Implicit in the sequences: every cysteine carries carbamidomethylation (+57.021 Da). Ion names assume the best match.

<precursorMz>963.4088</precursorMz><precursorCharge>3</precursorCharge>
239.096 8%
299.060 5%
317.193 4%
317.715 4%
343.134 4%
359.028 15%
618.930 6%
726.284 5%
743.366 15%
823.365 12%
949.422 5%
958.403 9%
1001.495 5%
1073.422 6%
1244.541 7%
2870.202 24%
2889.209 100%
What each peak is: 317.193: y3+ | 743.366: y7+ | 823.365: y14++ | 949.422: y16++ | 726.284: b8+ | 1073.422: b19++
Proposed peptides:
1) SGGSGQDHQHHDHQHQDEQPEAEAAR 60%

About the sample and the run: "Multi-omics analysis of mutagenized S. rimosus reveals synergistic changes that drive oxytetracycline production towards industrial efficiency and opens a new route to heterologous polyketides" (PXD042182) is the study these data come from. The sample originates from Streptomyces rimosus subsp. rimosus. Recorded for this sample: material: cells. Proteins were digested with trypsin. The mass spectrometer used for acquisition was Q Exactive HF. Multiply charged fragments may be listed at their singly charged m/z, since the data were charge-deconvoluted.